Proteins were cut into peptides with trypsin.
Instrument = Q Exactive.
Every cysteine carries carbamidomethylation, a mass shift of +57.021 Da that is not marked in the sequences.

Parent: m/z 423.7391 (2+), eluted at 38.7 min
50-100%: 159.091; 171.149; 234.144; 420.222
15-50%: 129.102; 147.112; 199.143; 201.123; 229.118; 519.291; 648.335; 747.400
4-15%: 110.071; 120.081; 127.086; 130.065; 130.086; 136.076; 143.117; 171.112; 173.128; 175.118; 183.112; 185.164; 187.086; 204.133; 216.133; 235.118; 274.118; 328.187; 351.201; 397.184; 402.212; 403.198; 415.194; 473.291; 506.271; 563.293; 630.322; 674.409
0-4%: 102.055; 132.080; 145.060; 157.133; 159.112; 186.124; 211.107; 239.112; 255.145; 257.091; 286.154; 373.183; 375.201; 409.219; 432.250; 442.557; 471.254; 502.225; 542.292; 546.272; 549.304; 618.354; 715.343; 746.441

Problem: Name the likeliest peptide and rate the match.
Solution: VVEVWSK 99%

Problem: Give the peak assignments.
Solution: 102.055 = imm E; 129.102 = y1-H2O; 130.086 = y1-NH3; 147.112 = y1; 159.091 = imm W; 171.149 = a2; 199.143 = b2; 201.123 = internal VE-CO; 211.107 = internal VE-H2O; 216.133 = y2-H2O; 229.118 = internal VE; 234.144 = y2; 274.118 = internal WS; 286.154 = internal VW; 328.187 = b3; 373.183 = internal VWS; 397.184 = internal EVW-H2O; 402.212 = y3-H2O; 403.198 = y3-NH3; 415.194 = internal EVW; 420.222 = y3; 502.225 = internal EVWS; 519.291 = y4; 630.322 = y5-H2O; 648.335 = y5; 747.400 = y6

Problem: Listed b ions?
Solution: b2 and b3.